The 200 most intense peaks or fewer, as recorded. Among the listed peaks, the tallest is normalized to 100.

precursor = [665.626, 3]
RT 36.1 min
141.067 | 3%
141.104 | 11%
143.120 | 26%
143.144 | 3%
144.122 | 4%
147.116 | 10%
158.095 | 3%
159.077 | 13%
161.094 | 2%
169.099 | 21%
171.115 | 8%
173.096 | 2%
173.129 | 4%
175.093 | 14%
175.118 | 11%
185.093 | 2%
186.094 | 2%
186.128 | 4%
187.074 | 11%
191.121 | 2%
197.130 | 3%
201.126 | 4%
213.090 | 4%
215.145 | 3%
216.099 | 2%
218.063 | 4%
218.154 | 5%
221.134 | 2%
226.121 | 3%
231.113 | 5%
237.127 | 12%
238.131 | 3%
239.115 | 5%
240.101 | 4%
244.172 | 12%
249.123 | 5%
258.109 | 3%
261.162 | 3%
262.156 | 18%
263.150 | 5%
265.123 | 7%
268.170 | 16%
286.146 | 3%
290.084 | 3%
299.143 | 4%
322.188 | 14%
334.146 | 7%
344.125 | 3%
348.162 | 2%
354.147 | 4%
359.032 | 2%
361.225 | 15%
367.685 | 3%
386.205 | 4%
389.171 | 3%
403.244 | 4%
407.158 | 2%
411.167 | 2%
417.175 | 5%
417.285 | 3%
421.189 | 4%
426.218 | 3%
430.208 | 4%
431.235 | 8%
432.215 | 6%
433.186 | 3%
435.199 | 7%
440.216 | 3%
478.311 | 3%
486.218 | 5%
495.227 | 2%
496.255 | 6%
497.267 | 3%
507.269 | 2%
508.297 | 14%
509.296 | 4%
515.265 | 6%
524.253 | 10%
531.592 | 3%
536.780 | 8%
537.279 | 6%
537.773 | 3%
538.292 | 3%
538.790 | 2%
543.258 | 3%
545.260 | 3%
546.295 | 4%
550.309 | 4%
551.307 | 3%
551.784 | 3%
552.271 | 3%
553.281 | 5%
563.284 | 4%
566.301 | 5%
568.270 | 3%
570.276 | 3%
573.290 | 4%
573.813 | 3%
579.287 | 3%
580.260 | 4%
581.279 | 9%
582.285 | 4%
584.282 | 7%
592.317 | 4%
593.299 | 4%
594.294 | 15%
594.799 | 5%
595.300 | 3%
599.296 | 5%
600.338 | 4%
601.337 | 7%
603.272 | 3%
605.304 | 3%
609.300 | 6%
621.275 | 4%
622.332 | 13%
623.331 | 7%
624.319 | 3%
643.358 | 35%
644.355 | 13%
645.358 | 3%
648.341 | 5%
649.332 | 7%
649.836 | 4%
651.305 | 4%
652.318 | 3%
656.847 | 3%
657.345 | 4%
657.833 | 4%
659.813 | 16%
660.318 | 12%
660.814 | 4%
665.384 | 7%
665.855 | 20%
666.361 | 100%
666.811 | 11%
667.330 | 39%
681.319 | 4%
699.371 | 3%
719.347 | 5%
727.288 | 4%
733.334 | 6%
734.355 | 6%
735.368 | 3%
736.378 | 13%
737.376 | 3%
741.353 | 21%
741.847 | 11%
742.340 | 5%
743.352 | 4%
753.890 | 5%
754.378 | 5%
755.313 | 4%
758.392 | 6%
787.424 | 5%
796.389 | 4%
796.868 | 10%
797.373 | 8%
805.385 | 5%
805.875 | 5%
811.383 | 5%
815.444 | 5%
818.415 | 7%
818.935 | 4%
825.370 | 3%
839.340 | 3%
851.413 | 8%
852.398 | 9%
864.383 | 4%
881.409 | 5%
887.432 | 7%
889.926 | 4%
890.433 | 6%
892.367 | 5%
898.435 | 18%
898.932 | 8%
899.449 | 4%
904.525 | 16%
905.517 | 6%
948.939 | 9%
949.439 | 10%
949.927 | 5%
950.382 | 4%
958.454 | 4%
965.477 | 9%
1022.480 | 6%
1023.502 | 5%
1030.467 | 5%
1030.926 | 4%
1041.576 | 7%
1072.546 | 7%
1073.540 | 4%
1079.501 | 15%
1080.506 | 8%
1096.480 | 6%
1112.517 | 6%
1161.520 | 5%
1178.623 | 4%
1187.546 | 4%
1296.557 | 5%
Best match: DAFTYTGC(cam)GGNDNNFVSR
Reliability: secure
Theoretical neutral mass: 1993.8225 Da
Explained intensity: 11%
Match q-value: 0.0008
Taxon: Homo sapiens
Measured neutral mass: 1993.856 Da
Marked peaks: 158.095 y1-NH3 | 159.077 a2 | 187.074 b2 | 262.156 y2 | 334.146 b3 | 361.225 y3 | 508.297 y4 | 509.296 y4 isotope | 736.378 y6 | 737.376 y6 isotope | 851.413 y7 | 1022.480 y9 | 1079.501 y10 | 1080.506 y10 isotope | 1296.557 y12

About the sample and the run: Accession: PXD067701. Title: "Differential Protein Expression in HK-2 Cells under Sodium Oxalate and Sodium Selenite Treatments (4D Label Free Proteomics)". The material is from Homo sapiens. Proteins were proteolysed with trypsin. The spectra come from Q Exactive, and fragmentation was by HCD.